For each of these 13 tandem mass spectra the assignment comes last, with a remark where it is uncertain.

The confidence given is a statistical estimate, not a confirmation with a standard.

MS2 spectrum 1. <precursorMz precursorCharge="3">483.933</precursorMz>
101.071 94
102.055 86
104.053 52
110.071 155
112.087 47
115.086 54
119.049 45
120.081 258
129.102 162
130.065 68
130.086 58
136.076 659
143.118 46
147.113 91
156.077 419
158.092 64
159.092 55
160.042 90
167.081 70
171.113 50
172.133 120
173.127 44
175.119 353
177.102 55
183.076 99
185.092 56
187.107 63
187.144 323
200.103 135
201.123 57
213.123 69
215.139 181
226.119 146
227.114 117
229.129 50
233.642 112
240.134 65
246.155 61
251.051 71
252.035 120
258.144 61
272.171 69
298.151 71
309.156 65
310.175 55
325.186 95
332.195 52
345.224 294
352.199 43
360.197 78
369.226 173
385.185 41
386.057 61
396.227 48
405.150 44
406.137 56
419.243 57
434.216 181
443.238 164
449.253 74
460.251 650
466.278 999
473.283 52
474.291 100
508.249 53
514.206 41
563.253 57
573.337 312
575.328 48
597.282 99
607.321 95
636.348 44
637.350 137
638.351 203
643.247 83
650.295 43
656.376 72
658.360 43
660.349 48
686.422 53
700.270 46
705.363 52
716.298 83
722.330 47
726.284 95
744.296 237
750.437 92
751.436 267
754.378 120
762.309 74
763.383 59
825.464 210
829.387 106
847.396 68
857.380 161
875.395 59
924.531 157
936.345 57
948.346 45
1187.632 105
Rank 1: AQTPQVYT[Dehydrated]IPPPR
Est. probability: 0.85
PTMs: dehydration on T8; Cleavages seen: 8 of 12; Neutral mass: 1448.777 Da
Ion assignments: y4 = 466.278, immonium Y = 136.076, y1 = 175.119, y7 = 825.464, y3 = 369.226, y8 = 924.531, b2 = 200.103, y4^2+ = 233.642, b2-NH3 = 183.076, int PQV = 325.186, b6-H2O = 607.321, immonium Q = 101.071, y4-NH3 = 449.253, y2 = 272.171, y1-NH3 = 158.092, b5-H2O = 508.249, y10^2+ = 575.328, immonium R-NH3 = 112.087, y3-NH3 = 352.199

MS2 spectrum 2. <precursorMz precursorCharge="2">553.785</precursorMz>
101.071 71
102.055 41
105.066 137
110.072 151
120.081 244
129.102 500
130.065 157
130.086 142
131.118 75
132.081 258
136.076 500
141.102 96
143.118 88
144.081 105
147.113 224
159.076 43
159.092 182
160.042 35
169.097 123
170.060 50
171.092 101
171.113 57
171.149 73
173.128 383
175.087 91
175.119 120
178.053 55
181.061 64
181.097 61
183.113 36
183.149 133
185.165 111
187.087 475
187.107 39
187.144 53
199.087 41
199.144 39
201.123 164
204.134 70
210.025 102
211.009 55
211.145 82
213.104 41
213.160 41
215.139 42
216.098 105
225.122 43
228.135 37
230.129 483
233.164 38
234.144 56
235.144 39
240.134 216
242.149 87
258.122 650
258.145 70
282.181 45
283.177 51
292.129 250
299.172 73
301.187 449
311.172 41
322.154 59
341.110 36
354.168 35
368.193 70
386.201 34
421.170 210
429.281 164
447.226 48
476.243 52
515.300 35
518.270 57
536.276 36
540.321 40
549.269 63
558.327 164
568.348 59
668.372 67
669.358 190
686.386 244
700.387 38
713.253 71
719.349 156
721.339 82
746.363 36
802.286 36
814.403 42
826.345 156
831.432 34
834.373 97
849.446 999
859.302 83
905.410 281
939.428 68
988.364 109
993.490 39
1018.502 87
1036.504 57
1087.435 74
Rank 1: AWYQEKPGK
Est. probability: 0.99
PTMs: none; Cleavages seen: 8 of 8; Neutral mass: 1105.555 Da; Peptide ends: one end was not made by the enzyme
Ion assignments: y7 = 849.446, b2 = 258.122, immonium Y = 136.076, y1-H2O = 129.102, a2 = 230.129, y3 = 301.187, y6 = 686.386, y1 = 147.113, int YQE = 421.170, y6-NH3 = 669.358, immonium W = 159.092, y4 = 429.281, y5 = 558.327, y1-NH3 = 130.086, y8-NH3 = 1018.502, immonium Q = 101.071, int QEK-H2O = 368.193, y2 = 204.134, y6-H2O = 668.372, int YQEK = 549.269, y8^2+ = 518.270, y3-H2O = 283.177, immonium E = 102.055, y5-H2O = 540.321, y2-NH3 = 187.107, y7-H2O = 831.432, int QEK = 386.201

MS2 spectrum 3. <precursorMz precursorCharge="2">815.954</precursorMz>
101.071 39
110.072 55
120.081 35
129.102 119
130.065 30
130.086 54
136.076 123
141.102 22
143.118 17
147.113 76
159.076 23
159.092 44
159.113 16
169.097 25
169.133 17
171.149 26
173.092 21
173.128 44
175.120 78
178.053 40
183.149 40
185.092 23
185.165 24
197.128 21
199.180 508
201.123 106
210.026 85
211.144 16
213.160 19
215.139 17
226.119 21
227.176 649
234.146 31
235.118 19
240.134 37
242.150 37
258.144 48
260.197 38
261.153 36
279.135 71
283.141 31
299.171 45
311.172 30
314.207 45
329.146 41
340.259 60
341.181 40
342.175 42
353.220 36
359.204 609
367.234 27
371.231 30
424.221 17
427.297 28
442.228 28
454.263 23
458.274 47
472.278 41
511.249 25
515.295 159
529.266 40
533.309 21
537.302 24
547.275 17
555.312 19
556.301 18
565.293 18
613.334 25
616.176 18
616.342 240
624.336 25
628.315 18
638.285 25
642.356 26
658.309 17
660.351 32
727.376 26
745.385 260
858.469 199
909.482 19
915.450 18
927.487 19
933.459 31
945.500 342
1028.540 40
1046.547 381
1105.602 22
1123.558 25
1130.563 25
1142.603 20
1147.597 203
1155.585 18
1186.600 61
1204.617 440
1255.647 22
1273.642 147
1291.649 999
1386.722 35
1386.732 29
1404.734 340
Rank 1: LLISGTTSLETGVPSR
Est. probability: 0.75
Neutral mass: 1629.893 Da
Ion assignments: y13 = 1291.649, b2 = 227.176, y3 = 359.204, a2 = 199.180, y12 = 1204.617, y10 = 1046.547, y9 = 945.500, y14 = 1404.734, y7 = 745.385, y6 = 616.342, y11 = 1147.597, y8 = 858.469, y5 = 515.295, y13-H2O = 1273.642, int IS = 201.123, y1 = 175.120, y12-H2O = 1186.600, b3 = 340.259, int ISG = 258.144, y4 = 458.274, int LIS = 314.207, int IS-CO = 173.128, y3-NH3 = 342.175, int GVPS = 341.181, y10-H2O = 1028.540, int ISG-H2O = 240.134, y14-H2O = 1386.722, int LISG = 371.231, y7-H2O = 727.376, y11-NH3 = 1130.563, int PS = 185.092, int GT = 159.076, int VP = 197.128, y9-H2O = 927.487, y11-H2O^2+ = 565.293, int VP-CO = 169.133

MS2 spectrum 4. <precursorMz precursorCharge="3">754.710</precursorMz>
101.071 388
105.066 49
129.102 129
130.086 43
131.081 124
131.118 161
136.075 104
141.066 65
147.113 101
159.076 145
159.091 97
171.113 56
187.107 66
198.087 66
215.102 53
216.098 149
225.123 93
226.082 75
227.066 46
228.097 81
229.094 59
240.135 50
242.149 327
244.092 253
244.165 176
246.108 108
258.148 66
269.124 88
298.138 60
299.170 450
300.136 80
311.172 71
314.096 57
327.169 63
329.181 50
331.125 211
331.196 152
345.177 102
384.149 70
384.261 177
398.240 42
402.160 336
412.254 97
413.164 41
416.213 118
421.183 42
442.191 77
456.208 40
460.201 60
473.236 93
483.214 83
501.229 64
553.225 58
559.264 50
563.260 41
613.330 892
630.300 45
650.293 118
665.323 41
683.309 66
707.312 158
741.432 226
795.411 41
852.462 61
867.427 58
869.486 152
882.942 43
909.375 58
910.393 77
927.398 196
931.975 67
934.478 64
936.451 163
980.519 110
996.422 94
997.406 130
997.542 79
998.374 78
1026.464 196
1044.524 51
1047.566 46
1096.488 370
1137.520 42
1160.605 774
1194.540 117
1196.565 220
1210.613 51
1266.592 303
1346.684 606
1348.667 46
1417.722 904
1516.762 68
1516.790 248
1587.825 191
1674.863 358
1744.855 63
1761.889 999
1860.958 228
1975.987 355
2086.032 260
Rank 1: ASQDVSSAVAWYQQKPGQSPK
Est. probability: 0.75
Neutral mass: 2261.108 Da
Ion assignments: y16 = 1761.889, y12 = 1417.722, y6 = 613.330, y10 = 1160.605, y11 = 1346.684, immonium Q = 101.071, y15 = 1674.863, y18 = 1975.987, b4 = 402.160, int AVA = 242.149, y19-H2O = 2086.032, int QD = 244.092, y13 = 1516.790, y17 = 1860.958, y7 = 741.432, int SQD = 331.125, y14 = 1587.825, y2 = 244.165, y8 = 869.486, y3 = 331.196, int SQ = 216.098, b2 = 159.076, y1-H2O = 129.102, a2 = 131.081, y9-NH3 = 980.519, int SSA = 246.108, immonium Y = 136.075, int VSSA = 345.177, y1 = 147.113, immonium W = 159.091, a5 = 473.236, b3-H2O = 269.124, b5-H2O = 483.214, int SSA-H2O = 228.097, y9 = 997.542, b4-H2O = 384.149, int VS = 187.107, int SQ-H2O = 198.087, b2-H2O = 141.066, b5 = 501.229, y16-NH3 = 1744.855, y8-NH3 = 852.462, int AV = 171.113, int DV = 215.102, int SAVA = 329.181, y1-NH3 = 130.086, int AWY = 421.183

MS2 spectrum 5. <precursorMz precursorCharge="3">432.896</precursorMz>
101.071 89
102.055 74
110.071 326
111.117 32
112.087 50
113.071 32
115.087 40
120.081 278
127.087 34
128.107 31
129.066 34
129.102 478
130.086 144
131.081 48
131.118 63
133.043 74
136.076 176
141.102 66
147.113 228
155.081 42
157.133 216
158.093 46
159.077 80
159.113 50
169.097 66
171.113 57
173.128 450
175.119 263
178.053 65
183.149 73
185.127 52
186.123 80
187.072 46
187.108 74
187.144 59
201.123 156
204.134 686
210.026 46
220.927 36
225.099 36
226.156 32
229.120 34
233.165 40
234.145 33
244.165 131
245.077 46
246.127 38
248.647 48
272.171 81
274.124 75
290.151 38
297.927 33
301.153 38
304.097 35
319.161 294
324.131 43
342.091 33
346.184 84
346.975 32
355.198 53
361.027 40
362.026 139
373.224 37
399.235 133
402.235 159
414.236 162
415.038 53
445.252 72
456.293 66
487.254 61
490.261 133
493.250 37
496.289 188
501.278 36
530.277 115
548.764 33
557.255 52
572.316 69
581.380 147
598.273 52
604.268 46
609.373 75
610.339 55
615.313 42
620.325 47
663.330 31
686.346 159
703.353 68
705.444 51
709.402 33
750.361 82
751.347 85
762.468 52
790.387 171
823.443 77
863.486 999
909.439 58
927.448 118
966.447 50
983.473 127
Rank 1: TVIC[Carbamidomethyl]NVAHPASK
Est. probability: 0.98
PTMs: carbamidomethylation on C4; Cleavages seen: 7 of 11; Neutral mass: 1295.666 Da; Peptide ends: one end was not made by the enzyme
Ion assignments: y1-H2O = 129.102, a2 = 173.128, immonium H = 110.071, y1 = 147.113, y4 = 402.235, b2 = 201.123, y1-NH3 = 130.086, y9 = 983.473, y8 = 823.443, immonium C(cam) = 133.043, y9-NH3 = 966.447, y2 = 234.145, y7 = 709.402

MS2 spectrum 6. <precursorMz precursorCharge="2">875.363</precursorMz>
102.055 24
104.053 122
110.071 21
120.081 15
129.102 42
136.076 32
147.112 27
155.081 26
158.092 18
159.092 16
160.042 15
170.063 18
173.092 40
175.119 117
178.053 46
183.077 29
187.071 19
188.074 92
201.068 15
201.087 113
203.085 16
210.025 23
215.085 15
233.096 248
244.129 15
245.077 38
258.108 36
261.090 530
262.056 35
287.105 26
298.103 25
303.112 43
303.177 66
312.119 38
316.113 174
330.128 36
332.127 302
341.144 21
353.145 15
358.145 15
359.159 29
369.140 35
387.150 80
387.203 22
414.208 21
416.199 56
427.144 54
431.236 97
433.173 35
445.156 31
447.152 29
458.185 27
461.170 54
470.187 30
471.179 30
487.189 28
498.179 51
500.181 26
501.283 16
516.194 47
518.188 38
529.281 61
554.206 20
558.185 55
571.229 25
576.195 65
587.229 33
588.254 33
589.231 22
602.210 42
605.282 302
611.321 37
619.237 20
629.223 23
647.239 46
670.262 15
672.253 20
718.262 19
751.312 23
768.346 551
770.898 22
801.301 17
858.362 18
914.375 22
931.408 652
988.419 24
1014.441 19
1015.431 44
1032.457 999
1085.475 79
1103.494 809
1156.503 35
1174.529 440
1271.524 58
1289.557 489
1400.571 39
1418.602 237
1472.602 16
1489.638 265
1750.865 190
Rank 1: MEAEDAATYYC[Propionamide]QQR
Est. probability: 0.90
PTMs: propionamide on C11; Cleavages seen: 12 of 13; Neutral mass: 1748.711 Da
Ion assignments: y7 = 1032.457, y8 = 1103.494, y6 = 931.408, y5 = 768.346, b2 = 261.090, y10 = 1289.557, y9 = 1174.529, b3 = 332.127, y4 = 605.282, y12 = 1489.638, a2 = 233.096, y11 = 1418.602, int AED = 316.113, immonium M = 104.053, y1 = 175.119, int EA = 201.087, y3 = 431.236, int AEDA = 387.150, y8-H2O = 1085.475, y2 = 303.177, b5 = 576.195, b5-H2O = 558.185, b4 = 461.170, b6 = 647.239, y7-NH3 = 1015.431, int C[Propionamide]Q = 303.112, int AT = 173.092, int EAE-H2O = 312.119, int ED = 245.077, int DAA = 258.108, int EAE = 330.128, a4 = 433.173, y4-NH3 = 588.254, immonium Y = 136.076, int EAED = 445.156, int DAAT = 359.159, int EA-H2O = 183.077, int AT-H2O = 155.081, int AED-H2O = 298.103, immonium E = 102.055, b6-H2O = 629.223, y5-NH3 = 751.312, y6-NH3 = 914.375, y3-NH3 = 414.208, a6 = 619.237, y7-H2O = 1014.441, int DA = 187.071, y1-NH3 = 158.092, b8-H2O = 801.301, y12-NH3 = 1472.602, int AAT = 244.129

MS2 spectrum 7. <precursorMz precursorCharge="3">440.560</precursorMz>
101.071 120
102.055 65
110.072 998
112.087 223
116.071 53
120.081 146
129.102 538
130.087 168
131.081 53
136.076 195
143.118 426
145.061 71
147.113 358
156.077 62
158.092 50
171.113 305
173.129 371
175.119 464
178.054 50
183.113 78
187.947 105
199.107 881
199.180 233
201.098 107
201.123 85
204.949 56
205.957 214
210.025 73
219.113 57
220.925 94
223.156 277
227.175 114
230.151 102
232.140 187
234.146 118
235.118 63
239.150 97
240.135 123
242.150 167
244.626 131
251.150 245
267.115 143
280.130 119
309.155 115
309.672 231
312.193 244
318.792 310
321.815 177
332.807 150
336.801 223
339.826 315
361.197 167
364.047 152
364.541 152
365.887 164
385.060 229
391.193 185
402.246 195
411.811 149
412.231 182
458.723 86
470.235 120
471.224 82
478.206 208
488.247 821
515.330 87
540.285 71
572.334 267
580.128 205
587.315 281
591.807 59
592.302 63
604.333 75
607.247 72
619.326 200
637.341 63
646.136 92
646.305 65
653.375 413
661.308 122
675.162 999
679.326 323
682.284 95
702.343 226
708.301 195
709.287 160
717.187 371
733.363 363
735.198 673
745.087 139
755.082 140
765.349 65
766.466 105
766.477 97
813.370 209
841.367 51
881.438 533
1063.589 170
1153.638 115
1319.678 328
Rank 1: HIQKE[Dehydrated]DVPSER
Est. probability: 0.85
PTMs: dehydration on E5; Cleavages seen: 8 of 10; Neutral mass: 1318.658 Da
Ion assignments: immonium H = 110.072, y4 = 488.247, y1 = 175.119, b6 = 733.363, parent = 1319.678, y5 = 587.315, a2 = 223.156, b2 = 251.150, b5^2+ = 309.672, y6 = 702.343, immonium R-NH3 = 112.087, y7 = 813.370, y3 = 391.193, b3-H2O = 361.197, y4^2+ = 244.626, y4-H2O = 470.235, immonium Q = 101.071, y4-NH3 = 471.224, immonium E = 102.055, y10^2+ = 591.807, y1-NH3 = 158.092

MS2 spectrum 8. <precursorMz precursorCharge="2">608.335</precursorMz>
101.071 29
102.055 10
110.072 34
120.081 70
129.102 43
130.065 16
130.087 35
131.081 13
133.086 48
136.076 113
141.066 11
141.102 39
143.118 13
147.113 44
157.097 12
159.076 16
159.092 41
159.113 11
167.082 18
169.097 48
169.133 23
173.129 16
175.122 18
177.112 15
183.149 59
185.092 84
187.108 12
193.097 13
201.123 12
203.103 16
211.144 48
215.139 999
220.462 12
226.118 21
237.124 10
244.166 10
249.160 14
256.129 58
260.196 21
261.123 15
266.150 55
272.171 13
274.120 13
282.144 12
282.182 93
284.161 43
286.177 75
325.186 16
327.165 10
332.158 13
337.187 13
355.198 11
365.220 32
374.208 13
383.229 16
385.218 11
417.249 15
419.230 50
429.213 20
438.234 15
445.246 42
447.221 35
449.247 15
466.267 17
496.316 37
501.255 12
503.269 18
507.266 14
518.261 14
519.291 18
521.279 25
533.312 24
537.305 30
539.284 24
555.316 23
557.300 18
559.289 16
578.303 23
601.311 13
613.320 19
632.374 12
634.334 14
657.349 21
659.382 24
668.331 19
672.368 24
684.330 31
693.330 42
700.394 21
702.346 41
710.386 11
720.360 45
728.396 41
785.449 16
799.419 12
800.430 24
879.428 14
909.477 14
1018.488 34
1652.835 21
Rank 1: TTAPSVYPLAPV
Est. probability: 0.65
Neutral mass: 1214.655 Da
Ion assignments: y2 = 215.139, immonium Y = 136.076, int PLA = 282.182, b2-H2O = 185.092, y3 = 286.177, int PL-CO = 183.149, b3-H2O = 256.129, int PSV-H2O = 266.150, int AP = 169.097, int PL = 211.144, b7 = 720.360, int PSV = 284.161, int YPLA = 445.246, b7-H2O = 702.346, int AP-CO = 141.102, y5 = 496.316, b6-H2O = 539.284, y6 = 659.382, b6 = 557.300, b2 = 203.103, int YP = 261.123, int YPL = 374.208, int SV = 187.108, int SV-CO = 159.113, int APSV = 355.198

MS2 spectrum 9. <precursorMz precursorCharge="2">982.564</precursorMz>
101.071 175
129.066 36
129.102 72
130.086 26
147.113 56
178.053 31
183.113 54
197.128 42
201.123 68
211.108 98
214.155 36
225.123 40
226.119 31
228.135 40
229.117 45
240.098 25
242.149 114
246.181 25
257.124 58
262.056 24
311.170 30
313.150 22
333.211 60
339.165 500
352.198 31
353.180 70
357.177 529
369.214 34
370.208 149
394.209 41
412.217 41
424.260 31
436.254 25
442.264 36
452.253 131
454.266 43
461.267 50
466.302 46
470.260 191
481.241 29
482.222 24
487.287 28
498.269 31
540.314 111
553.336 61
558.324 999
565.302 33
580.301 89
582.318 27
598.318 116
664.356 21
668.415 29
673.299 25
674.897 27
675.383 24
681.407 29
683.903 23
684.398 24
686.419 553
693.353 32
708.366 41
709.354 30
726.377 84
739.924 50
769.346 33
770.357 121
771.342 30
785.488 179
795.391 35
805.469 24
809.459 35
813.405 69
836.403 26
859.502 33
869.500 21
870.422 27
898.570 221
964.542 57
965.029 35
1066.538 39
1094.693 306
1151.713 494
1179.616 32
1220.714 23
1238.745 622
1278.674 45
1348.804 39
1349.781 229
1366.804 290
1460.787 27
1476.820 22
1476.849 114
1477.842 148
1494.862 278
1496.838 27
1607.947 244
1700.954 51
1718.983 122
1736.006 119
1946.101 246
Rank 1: EVQLQQSGPVLVKPGASVK
Est. probability: 0.99
PTMs: none; Cleavages seen: 15 of 18; Neutral mass: 1963.113 Da; Peptide ends: one end was not made by the enzyme
Ion assignments: y6 = 558.324, y13 = 1238.745, y7 = 686.419, b3 = 357.177, b3-H2O = 339.165, y12 = 1151.713, y11 = 1094.693, y14 = 1366.804, y15 = 1494.862, y16 = 1607.947, y14-NH3 = 1349.781, y9 = 898.570, b4 = 470.260, y8 = 785.488, immonium Q = 101.071, int QLQ = 370.208, y15-NH3 = 1477.842, b4-H2O = 452.253, y17-NH3 = 1718.983, y17 = 1736.006, b5 = 598.318, int QL = 242.149, y15-H2O = 1476.849, y6-H2O = 540.314, b2-H2O = 211.108, b6 = 726.377, y1-H2O = 129.102, b7 = 813.405, a2 = 201.123, y3 = 333.211, int QQ = 257.124, y1 = 147.113, y5 = 461.267, b2 = 229.117, int PV = 197.128, b6-H2O = 708.366, int PGASV = 412.217, int VQ = 228.135, y14-H2O = 1348.804, a4 = 442.264, int GA = 129.066, int QL-CO = 214.155, b7-H2O = 795.391, y17-H2O^2+ = 859.502, int PGA = 226.119, int QLQQ = 498.269, b6-NH3 = 709.354, y14-H2O^2+ = 674.897, y1-NH3 = 130.086, y2 = 246.181, y14^2+ = 683.903, int PGAS = 313.150

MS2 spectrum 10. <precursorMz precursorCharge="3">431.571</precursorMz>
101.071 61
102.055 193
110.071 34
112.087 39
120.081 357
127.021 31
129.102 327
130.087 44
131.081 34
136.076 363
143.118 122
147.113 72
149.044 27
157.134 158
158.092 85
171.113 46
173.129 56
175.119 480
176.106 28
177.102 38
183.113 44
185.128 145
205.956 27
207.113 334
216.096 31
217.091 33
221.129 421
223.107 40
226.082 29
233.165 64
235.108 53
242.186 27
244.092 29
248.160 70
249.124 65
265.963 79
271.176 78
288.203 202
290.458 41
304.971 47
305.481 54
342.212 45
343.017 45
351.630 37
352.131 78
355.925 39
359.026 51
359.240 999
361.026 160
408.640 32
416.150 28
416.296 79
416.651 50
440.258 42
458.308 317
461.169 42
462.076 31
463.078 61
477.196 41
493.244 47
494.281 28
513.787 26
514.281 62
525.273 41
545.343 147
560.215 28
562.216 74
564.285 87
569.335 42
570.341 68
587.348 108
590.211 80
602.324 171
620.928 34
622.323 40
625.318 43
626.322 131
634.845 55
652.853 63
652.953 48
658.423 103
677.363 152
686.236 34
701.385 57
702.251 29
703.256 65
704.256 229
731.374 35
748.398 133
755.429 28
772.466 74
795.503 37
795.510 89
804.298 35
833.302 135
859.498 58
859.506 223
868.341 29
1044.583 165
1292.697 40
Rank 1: TFGGGTNLEIKR
Est. probability: 0.70
Neutral mass: 1291.691 Da
Ion assignments: y1 = 175.119, a2 = 221.129, immonium F = 120.081, immonium E = 102.055, y10 = 1044.583, y4 = 545.343, y5 = 658.423, y1-NH3 = 158.092, y3 = 416.296, y6 = 772.466, b2 = 249.124, y10-NH3^2+ = 514.281, parent = 1292.697, immonium R-NH3 = 112.087, int GGT = 216.096, y9^2+ = 494.281, y6-NH3 = 755.429, y10-H2O^2+ = 513.787

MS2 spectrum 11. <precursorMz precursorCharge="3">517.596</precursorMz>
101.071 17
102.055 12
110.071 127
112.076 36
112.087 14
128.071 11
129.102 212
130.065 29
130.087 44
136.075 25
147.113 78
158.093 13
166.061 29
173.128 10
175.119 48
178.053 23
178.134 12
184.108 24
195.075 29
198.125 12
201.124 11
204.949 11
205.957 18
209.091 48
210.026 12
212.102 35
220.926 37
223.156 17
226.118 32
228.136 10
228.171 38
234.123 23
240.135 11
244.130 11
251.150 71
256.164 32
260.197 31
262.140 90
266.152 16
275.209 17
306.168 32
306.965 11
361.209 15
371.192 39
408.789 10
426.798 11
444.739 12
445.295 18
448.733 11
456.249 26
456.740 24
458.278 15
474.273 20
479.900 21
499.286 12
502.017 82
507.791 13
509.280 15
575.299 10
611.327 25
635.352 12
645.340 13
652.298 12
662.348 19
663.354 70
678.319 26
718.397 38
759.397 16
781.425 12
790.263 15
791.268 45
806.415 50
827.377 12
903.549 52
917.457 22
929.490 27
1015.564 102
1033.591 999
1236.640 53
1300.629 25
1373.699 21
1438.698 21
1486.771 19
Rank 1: LHSM[Oxidation]K[Formyl]EGIHAQQK
Est. probability: 0.30
Runners-up: LHS[Formyl]M[Oxidation]KEGIHAQQK (confidence 0.10)
Neutral mass: 1549.766 Da
Ion assignments for the first candidate: y1-H2O = 129.102, immonium H = 110.071, y1 = 147.113, b2 = 251.150, y11-CH4SO = 1236.640, y1-NH3 = 130.087, y5^2+ = 306.168, y5 = 611.327, y11 = 1300.629, y12-CH4SO = 1373.699, y12^3+ = 479.900, y4 = 474.273, a2 = 223.156, immonium Q = 101.071, y7 = 781.425, immonium E = 102.055, b7 = 827.377

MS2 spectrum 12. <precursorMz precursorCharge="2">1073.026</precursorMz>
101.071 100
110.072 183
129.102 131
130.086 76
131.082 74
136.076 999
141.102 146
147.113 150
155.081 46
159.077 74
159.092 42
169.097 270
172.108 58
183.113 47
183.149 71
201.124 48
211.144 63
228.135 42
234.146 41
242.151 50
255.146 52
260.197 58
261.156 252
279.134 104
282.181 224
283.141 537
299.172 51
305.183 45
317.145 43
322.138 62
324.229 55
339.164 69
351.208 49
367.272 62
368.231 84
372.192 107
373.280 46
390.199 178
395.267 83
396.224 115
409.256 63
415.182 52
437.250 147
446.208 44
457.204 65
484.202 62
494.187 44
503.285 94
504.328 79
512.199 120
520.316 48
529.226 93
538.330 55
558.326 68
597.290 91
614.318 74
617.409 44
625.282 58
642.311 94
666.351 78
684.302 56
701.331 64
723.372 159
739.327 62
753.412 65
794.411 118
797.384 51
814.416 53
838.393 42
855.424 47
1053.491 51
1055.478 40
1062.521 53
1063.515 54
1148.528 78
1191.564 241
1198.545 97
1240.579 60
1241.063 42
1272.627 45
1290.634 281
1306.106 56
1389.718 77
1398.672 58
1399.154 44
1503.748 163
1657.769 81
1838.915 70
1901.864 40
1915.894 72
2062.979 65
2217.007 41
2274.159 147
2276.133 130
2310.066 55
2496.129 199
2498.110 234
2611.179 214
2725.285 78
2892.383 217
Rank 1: LGEDNINVVEGNE[Dehydrated]QFISASK
Est. probability: 0.40
Runners-up: LGEDNINVVEGNEQFIS[Dehydrated]ASK (confidence 0.30); LGEDNINVVE[Dehydrated]GNEQFISASK (confidence 0.15)
Neutral mass: 2144.037 Da
Ion assignments for the first candidate: y12 = 1290.634, y11 = 1191.564, y14 = 1503.748, y1 = 147.113, y1-H2O = 129.102, b5-NH3 = 512.199, immonium Q = 101.071, b6 = 642.311, b5 = 529.226, y1-NH3 = 130.086, a6 = 614.318, b7-NH3 = 739.327, b6-NH3 = 625.282, y10 M+1 = 1063.515, y10 = 1062.521, b4 = 415.182, b8 = 855.424, y3 = 305.183, y12-H2O = 1272.627, b8-NH3 = 838.393, y2 = 234.146

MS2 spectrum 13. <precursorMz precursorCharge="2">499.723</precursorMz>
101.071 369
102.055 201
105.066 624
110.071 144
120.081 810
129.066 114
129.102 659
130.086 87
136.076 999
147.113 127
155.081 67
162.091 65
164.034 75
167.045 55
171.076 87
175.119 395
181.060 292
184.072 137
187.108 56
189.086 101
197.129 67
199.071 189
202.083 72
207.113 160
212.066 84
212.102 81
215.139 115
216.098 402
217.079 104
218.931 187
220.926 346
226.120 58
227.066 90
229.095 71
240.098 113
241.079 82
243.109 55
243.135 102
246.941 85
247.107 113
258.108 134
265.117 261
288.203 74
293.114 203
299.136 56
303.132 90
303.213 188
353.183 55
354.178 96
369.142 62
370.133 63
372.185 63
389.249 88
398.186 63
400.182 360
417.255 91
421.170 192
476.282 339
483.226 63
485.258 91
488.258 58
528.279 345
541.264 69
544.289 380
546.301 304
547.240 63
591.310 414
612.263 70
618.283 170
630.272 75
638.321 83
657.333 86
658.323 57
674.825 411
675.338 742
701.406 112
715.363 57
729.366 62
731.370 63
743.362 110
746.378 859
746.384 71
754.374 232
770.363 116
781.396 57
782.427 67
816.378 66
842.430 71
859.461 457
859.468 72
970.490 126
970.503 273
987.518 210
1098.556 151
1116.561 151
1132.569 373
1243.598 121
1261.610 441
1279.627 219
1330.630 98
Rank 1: EDYN[Deamidated]STLR
Est. probability: 0.45
Runners-up: EDYN[Deamidated]STIR (confidence 0.45)
Neutral mass: 997.431 Da
Ion assignments for the first candidate: immonium Y = 136.076, y5 = 591.310, y1 = 175.119, y4 = 476.282, y6 = 754.374, a1 = 102.055, a2 = 217.079, b2-H2O = 227.066, y3 = 389.249, y2 = 288.203

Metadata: Sample species: Mus musculus. Anti-DNALI1 immunoprecipitation from mouse testis was analysed by LC-MS/MS to identify DNALI1-interacting proteins during spermatogenesis. Testis from Dnali1 knockout mice served as the negative control for the wild-type pull-down. The protease here was trypsin. Fragment peaks have been charge-reduced to 1+ wherever their charge could be determined.